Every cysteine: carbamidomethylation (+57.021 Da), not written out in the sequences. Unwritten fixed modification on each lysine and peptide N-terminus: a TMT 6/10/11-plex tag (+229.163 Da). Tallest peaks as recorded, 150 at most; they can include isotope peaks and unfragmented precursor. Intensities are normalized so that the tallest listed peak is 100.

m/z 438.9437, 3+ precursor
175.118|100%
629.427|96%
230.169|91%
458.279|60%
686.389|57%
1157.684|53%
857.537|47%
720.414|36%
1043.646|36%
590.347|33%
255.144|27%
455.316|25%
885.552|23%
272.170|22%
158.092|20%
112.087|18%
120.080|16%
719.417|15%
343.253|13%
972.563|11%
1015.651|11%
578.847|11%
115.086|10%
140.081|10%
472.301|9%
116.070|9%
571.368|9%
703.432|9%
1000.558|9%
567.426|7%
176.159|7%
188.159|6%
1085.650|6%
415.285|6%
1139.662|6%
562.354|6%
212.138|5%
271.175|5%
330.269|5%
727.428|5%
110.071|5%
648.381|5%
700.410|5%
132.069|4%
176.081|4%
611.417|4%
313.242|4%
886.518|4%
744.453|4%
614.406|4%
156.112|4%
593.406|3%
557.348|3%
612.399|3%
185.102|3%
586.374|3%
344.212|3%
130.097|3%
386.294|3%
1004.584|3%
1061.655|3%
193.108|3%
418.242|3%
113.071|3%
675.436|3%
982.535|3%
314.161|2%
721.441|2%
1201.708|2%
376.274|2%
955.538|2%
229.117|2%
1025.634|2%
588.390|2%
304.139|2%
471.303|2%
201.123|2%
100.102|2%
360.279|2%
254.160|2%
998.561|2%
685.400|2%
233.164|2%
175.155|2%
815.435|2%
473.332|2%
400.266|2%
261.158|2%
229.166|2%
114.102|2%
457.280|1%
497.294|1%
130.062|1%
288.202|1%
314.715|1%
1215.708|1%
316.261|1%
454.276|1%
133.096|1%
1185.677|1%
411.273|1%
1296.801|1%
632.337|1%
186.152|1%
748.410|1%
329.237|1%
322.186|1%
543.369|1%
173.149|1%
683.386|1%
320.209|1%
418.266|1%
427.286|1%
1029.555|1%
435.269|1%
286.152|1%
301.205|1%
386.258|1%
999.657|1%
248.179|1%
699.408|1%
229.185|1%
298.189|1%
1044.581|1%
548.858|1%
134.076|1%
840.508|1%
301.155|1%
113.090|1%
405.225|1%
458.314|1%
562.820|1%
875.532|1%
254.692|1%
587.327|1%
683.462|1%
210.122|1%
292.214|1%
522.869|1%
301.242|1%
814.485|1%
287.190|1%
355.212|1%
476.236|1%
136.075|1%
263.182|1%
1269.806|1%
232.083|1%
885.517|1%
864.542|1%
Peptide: IDLDKPR, 99%
Mods: only the fixed ones | Molecular formula: C53[13C]8H105N13[15N]2O16 | Calculated monoisotopic mass: 1313.8073 Da | Backbone bonds with an ion: 6 of 6 | Protein: Sidoreflexin (NEMVEDRAFT_v1g238491, A7RIC2) | Residues: 11-17 | Organism: Nematostella vectensis
Annotated peaks: 112.087 -> immonium R-NH3; 113.090 -> immonium R-NH3 isotope; 158.092 -> y1-NH3; 175.118 -> y1; 201.123 -> DL-CO internal; 229.117 -> DL internal; 230.169 -> whole tag; 254.160 -> y2-H2O; 255.144 -> y2-NH3; 272.170 -> y2; 343.253 -> b1; 455.316 -> KP internal; 458.279 -> b2; 543.369 -> a3; 571.368 -> b3; 586.374 -> LDK internal; 611.417 -> y3-H2O; 612.399 -> y3-NH3; 629.427 -> y3; 686.389 -> b4; 727.428 -> y4-NH3; 744.453 -> y4; 840.508 -> y5-NH3; 857.537 -> y5; 955.538 -> y6-NH3; 972.563 -> y6; 1015.651 -> a5; 1025.634 -> b5-H2O; 1043.646 -> b5

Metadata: The sample was prepared from Nematostella vectensis. Recorded for this sample: material: decellularized mesoglea (extracellular matrix). Digestion enzyme: trypsin. The peptides were measured on Q Exactive.